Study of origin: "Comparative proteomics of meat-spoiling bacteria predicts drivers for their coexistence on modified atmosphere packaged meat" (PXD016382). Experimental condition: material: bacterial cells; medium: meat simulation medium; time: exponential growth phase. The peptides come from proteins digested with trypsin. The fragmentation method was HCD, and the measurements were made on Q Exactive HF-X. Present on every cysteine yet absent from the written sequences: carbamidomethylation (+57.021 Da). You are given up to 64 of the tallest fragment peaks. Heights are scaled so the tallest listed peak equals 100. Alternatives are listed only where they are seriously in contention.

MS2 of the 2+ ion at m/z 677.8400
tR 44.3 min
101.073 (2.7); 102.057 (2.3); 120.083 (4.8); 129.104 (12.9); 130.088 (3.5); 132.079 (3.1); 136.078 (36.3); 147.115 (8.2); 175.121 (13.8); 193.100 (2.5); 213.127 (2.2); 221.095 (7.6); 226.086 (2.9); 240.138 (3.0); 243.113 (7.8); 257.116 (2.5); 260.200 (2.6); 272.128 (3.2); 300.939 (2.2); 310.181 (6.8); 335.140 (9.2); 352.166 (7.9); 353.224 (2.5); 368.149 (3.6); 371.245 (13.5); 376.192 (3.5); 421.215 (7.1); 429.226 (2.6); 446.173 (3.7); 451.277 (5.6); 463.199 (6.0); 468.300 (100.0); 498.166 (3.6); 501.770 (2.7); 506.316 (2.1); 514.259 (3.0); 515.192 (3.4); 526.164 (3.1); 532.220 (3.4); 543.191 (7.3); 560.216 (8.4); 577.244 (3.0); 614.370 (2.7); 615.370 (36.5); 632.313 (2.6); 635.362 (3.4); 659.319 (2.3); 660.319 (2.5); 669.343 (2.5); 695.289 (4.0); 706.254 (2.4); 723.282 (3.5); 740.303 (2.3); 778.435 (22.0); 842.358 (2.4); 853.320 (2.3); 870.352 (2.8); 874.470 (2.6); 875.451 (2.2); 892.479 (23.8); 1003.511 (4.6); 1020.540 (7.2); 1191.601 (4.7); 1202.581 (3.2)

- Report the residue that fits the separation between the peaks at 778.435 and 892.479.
  Gap 114.044: asparagine (N), residue mass 114.043.

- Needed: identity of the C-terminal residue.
  Arginine, symbol R.

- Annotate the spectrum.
  175.121 → y1 +R
371.245 → y3 +PV
468.300 → y4 +P
615.370 → y5 +F
778.435 → y6 +Y
892.479 → y7 +N
1020.540 → y8 +Q
1191.601 → y10 +GN
221.095 → b2 +YG
335.140 → b3 +N
463.199 → b4 +Q
577.244 → b5 +N
740.303 → b6 +Y
875.451 → y7-17
1003.511 → y8-17
446.173 → b4-17
560.216 → b5-17
723.282 → b6-17
870.352 → b7-17
193.100 → a2
243.113 → internal NQ
101.073 → imm Q
120.083 → imm F
136.078 → imm Y

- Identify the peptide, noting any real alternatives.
    YGNQNYFPPVR (confidence 99%)